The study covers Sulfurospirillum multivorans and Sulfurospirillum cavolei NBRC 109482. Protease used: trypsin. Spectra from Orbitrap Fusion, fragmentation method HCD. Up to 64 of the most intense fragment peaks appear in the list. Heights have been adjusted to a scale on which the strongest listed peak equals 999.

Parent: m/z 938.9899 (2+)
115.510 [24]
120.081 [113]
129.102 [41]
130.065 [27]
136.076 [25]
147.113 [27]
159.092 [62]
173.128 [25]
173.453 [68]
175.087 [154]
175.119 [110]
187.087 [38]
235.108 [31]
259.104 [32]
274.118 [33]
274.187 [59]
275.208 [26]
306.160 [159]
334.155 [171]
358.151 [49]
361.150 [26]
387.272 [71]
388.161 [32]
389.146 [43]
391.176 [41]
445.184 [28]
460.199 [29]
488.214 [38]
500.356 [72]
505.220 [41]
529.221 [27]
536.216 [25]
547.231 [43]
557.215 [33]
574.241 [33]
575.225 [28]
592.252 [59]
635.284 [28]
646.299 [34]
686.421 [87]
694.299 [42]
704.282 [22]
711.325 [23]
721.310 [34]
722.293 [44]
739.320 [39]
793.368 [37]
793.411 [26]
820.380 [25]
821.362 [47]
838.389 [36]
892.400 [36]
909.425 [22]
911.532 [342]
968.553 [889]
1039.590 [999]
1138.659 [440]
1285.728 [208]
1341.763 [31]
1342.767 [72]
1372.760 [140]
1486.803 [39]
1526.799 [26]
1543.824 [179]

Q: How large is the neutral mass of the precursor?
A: 1875.965 Da, which is the difference m/z − 1.00728 multiplied by 2.

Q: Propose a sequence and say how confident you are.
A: FWGNSFVAGPQGEIIVR (confident)

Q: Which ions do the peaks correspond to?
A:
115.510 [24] [none]
120.081 [113] [F immonium]
129.102 [41] [none]
130.065 [27] [none]
136.076 [25] [none]
147.113 [27] [none]
159.092 [62] [W immonium]
173.128 [25] [none]
173.453 [68] [none]
175.087 [154] [none]
175.119 [110] [y1]
187.087 [38] [none]
235.108 [31] [SF internal]
259.104 [32] [GNS internal]
274.118 [33] [none]
274.187 [59] [y2]
275.208 [26] [none]
306.160 [159] [a2]
334.155 [171] [b2]
358.151 [49] [WGN internal]
361.150 [26] [none]
387.272 [71] [y3]
388.161 [32] [none]
389.146 [43] [none]
391.176 [41] [b3]
445.184 [28] [WGNS internal]
460.199 [29] [none]
488.214 [38] [none]
500.356 [72] [y4]
505.220 [41] [b4]
529.221 [27] [none]
536.216 [25] [none]
547.231 [43] [none]
557.215 [33] [none]
574.241 [33] [b5-H2O]
575.225 [28] [b5-NH3]
592.252 [59] [b5]
635.284 [28] [none]
646.299 [34] [none]
686.421 [87] [y6]
694.299 [42] [none]
704.282 [22] [none]
711.325 [23] [a6]
721.310 [34] [b6-H2O]
722.293 [44] [b6-NH3]
739.320 [39] [b6]
793.368 [37] [none]
793.411 [26] [none]
820.380 [25] [b7-H2O]
821.362 [47] [b7-NH3]
838.389 [36] [b7]
892.400 [36] [b8-NH3]
909.425 [22] [b8]
911.532 [342] [y8]
968.553 [889] [y9]
1039.590 [999] [y10]
1138.659 [440] [y11]
1285.728 [208] [y12]
1341.763 [31] [none]
1342.767 [72] [none]
1372.760 [140] [y13]
1486.803 [39] [y14]
1526.799 [26] [y15-NH3]
1543.824 [179] [y15]

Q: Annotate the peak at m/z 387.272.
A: The m/z 387.272 peak is y3, meaning the last 3 residues (IVR), charge 1+.